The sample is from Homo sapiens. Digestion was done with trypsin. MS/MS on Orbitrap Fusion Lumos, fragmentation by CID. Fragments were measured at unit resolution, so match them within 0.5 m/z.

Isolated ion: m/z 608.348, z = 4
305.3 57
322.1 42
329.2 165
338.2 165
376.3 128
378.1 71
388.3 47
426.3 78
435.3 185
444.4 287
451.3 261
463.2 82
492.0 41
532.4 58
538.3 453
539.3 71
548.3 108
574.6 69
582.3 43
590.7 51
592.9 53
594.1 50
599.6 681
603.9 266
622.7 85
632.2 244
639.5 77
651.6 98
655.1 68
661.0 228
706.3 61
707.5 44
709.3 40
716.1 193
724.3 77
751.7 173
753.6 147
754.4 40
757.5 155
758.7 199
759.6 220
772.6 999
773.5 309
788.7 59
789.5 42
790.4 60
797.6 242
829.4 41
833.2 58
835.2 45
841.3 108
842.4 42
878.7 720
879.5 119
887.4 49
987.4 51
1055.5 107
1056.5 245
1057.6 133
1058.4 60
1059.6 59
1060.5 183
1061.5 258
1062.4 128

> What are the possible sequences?
[+304.2071]-TGSSSLPGRPSVIPDHSK[+304.2071]
Confidence in the match: secure, 99%
Other candidates: nothing close

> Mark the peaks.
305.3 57 unassigned
322.1 42 unassigned
329.2 165 unassigned
338.2 165 y3^2+
376.3 128 unassigned
378.1 71 unassigned
388.3 47 unassigned
426.3 78 unassigned
435.3 185 a2
444.4 287 y5^2+
451.3 261 y1
463.2 82 b2
492.0 41 unassigned
532.4 58 unassigned
538.3 453 y2
539.3 71 y2 M+1
548.3 108 unassigned
574.6 69 b9^2+
582.3 43 unassigned
590.7 51 unassigned
592.9 53 unassigned
594.1 50 unassigned
599.6 681 unassigned
603.9 266 parent-H2O^4+
622.7 85 unassigned
632.2 244 unassigned
639.5 77 unassigned
651.6 98 unassigned
655.1 68 unassigned
661.0 228 b17^3+
706.3 61 b5-H2O
707.5 44 unassigned
709.3 40 unassigned
716.1 193 b12^2+
724.3 77 b5
751.7 173 unassigned
753.6 147 unassigned
754.4 40 unassigned
757.5 155 unassigned
758.7 199 unassigned
759.6 220 unassigned
772.6 999 b13^2+
773.5 309 unassigned
788.7 59 unassigned
789.5 42 unassigned
790.4 60 y4
797.6 242 y12^2+
829.4 41 unassigned
833.2 58 unassigned
835.2 45 unassigned
841.3 108 unassigned
842.4 42 unassigned
878.7 720 b15^2+
879.5 119 unassigned
887.4 49 y5
987.4 51 unassigned
1055.5 107 unassigned
1056.5 245 unassigned
1057.6 133 unassigned
1058.4 60 unassigned
1059.6 59 unassigned
1060.5 183 unassigned
1061.5 258 unassigned
1062.4 128 unassigned